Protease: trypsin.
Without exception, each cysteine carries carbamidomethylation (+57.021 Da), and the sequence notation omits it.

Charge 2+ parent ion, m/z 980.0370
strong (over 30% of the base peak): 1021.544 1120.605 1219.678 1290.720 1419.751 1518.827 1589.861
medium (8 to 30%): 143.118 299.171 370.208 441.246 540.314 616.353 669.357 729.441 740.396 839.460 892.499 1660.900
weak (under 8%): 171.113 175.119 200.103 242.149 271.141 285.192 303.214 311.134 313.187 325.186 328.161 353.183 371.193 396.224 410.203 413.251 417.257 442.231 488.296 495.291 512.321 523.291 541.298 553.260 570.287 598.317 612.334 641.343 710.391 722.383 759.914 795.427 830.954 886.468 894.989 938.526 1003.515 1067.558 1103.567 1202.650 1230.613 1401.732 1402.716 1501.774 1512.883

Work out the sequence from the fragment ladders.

The neutral mass is 1958.059 Da for the 2+ precursor at m/z 980.0370.

y ladder as read from the C-terminus, with water plus a proton (19.018) as the base:
y1 175.119: +156.101 = R
y2 303.214: +128.095 = K
y3 417.257: +114.043 = N
y4 488.296: +71.039 = A
y5 616.353: +128.057 = Q
y6 729.441: +113.088 = L/I
y7 892.499: +163.058 = Y
y8 1021.544: +129.045 = E
y9 1120.605: +99.061 = V
y10 1219.678: +99.073 = V
y11 1290.720: +71.042 = A
y12 1419.751: +129.031 = E
y13 1518.827: +99.076 = V
y14 1589.861: +71.034 = A
y15 1660.900: +71.039 = A
From: last y ion; to: whole peptide (MH+); difference: 298.17 = an open gap

b series | from N-terminus | start H+ (1.007):
b2 171.113: +170.106 = a gap that could be A + V, or G + L/I
b3 299.171: +128.058 = Q
b4 370.208: +71.037 = A
b5 441.246: +71.038 = A
b6 540.314: +99.068 = V
b7 669.357: +129.043 = E
b8 740.396: +71.039 = A
b9 839.460: +99.064 = V
b10 938.526: +99.066 = V

The steps fix [170.106]QAAVEAVVEYLQANKR, where a mass stands for residues that they leave open. Each L may be isoleucine.

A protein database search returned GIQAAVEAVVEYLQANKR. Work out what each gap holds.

Gap 170.106 -> GI (170.106)
Peptide mass: 1958.059 Da (calculated).

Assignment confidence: 99%
Marked peaks: 143.118 a_2, 171.113 b_2, 175.119 y_1, 200.103 internal QA, 242.149 internal IQ, 271.141 internal QAA, 299.171 b_3, 303.214 y_2, 313.187 internal IQA, 353.183 b_4-NH3, 370.208 b_4, 371.193 internal AAVE, 413.251 a_5, 417.257 y_3, 441.246 b_5, 488.296 y_4, 512.321 a_6, 523.291 b_6-NH3, 540.314 b_6, 616.353 y_5, 669.357 b_7, 710.391 y_12²⁺, 722.383 b_8-H2O, 729.441 y_6, 740.396 b_8, 759.914 y_13²⁺, 795.427 y_14²⁺, 830.954 y_15²⁺, 839.460 b_9, 886.468 y_16-NH3²⁺, 892.499 y_7, 894.989 y_16²⁺, 938.526 b_10, 1021.544 y_8, 1120.605 y_9, 1202.650 y_10-NH3, 1219.678 y_10, 1290.720 y_11, 1401.732 y_12-H2O, 1402.716 y_12-NH3, 1419.751 y_12, 1518.827 y_13, 1589.861 y_14, 1660.900 y_15